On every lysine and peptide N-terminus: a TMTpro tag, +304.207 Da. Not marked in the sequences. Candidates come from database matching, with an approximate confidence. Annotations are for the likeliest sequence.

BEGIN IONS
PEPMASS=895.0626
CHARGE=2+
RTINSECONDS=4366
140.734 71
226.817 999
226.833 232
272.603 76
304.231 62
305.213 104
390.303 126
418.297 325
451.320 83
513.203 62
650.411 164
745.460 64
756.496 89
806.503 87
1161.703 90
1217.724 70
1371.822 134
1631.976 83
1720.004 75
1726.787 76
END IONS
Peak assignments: 451.32: y1 +K | 650.41: y4 +GAA | 806.50: y6 +GV | 1161.70: y9 +QVQ | 1371.82: y11 +PI | 418.30: b1 +L | 756.50: b4 +PIQ | 390.30: a1 | 305.21: tag ion
Possible peptides:
1. LPIQVQGVGAAK | secure, 99%
Mods: only the fixed ones | Elemental formula: C69[13C]14H143N17[15N]4O21 | Theoretical neutral mass: 1788.1118 Da | Bond coverage: 6 of 11 | From protein: Translocation and assembly module TamB C-terminal domain-containing protein (Bd2494, Q6MKB2) | Location: 593-604 | Protein's organism: Bdellovibrio bacteriovorus | Measured neutral mass: 1788.111 Da

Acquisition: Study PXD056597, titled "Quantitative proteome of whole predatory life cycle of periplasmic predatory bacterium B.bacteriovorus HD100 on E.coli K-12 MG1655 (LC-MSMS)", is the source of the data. Derived from Bdellovibrio bacteriovorus HD100. Sample conditions: strain: HD100 and K-12 MG1655; material: cell pellet; genotype: wild type; medium: Ca/HEPES buffer. The proteins underwent trypsin digestion. Measured on Orbitrap Fusion Lumos.